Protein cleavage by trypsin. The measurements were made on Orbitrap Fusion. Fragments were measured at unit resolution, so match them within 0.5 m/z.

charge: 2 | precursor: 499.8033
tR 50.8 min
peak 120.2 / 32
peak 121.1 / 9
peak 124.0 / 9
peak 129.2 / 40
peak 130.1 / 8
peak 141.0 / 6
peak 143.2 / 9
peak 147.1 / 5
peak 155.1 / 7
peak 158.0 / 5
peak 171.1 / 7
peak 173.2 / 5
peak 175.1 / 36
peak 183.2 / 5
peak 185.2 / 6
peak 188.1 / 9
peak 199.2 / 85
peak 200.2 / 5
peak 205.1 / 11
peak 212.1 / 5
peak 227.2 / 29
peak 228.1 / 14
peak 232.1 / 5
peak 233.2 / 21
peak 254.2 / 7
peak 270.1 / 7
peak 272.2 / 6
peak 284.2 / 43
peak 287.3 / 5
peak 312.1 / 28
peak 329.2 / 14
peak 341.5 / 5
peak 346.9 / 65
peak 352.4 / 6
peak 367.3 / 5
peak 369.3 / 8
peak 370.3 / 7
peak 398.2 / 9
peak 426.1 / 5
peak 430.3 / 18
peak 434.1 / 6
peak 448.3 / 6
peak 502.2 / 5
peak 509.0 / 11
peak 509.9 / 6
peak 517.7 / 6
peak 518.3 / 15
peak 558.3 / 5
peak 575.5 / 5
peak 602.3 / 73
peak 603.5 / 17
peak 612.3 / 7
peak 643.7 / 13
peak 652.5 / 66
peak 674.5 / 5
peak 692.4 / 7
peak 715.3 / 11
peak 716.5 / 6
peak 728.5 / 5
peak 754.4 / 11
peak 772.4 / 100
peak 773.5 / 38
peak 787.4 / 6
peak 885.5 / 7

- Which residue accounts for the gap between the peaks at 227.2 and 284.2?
  A gap of 57.0 fits glycine (G), residue mass 57.0.

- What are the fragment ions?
  175.1: y1 +R
232.1: y2 +G
329.2: y3 +P
430.3: y4 +T
602.3: y6 +TA
715.3: y7 +L
772.4: y8 +G
885.5: y9 +L
227.2: b2 +LL
284.2: b3 +G
312.1: y3-17
754.4: y8-18
652.5: b7-18
199.2: a2
369.3: a4
716.5: y7+i
773.5: y8+i

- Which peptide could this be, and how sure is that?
  LLGLTATPGR
Chance of being right: 99%
Competing matches: none in contention

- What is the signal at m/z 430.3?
  Ion y4 is the peak at m/z 430.3: the last 4 residues (TPGR), charge 1+.